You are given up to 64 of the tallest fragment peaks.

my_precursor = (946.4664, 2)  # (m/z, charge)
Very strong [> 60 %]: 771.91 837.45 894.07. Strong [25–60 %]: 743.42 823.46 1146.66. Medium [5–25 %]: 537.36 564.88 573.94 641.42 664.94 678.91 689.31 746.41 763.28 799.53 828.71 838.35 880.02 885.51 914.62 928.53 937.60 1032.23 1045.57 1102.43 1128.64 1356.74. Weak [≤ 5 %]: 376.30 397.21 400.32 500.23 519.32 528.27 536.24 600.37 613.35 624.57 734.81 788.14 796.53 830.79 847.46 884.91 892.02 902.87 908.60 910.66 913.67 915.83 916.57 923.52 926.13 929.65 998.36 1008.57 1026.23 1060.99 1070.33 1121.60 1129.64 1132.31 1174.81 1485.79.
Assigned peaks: 536.24 -> y5 | 746.41 -> y7 +PI | 847.46 -> y8 +T | 1121.60 -> y10 +NC[+57.0215] | 400.32 -> b2 +[+229.1629]-VA | 537.36 -> b3 +H | 885.51 -> b6 +SFN | 1045.57 -> b7 +C[+57.0215] | 1146.66 -> b8 +T | 1356.74 -> b10 +PI | 678.91 -> b10²⁺ | 1485.79 -> b11 +E | 771.91 -> b12²⁺ +G | 837.45 -> b13²⁺ +M | 894.07 -> b14²⁺ +L | 519.32 -> b3-H2O | 1128.64 -> b8-H2O | 743.42 -> b11²⁺ or a5 | 937.60 -> parent-H2O²⁺
Sequence: [+229.1629]-VAHSFNC[+57.0215]TPIEGMLS
ID confidence: 99%
Other possibilities: none found
Monoisotopic mass: 1890.9171 Da; Bonds covered: 11 of 14; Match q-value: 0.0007; From protein: Proliferation-associated protein 2G4 (PA2G4, Q9UQ80); Observed mass: 1890.918 Da

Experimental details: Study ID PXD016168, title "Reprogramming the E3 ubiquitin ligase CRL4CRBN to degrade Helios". Origin (species): Homo sapiens. Sample conditions: run type: fraction series; strain: Jurkat; material: cells; health: T-cell acute lymphoblastic leukemia cell line; time: 4 hours; tmt channels: vehicle (DMSO) x3, ALV1 1 µM, ALV2 1 µM; fraction: 15. Enzyme: trypsin. Which instrument and fragmentation? Orbitrap Fusion Lumos and CID. The fragment scans are low resolution (about ±0.5 m/z).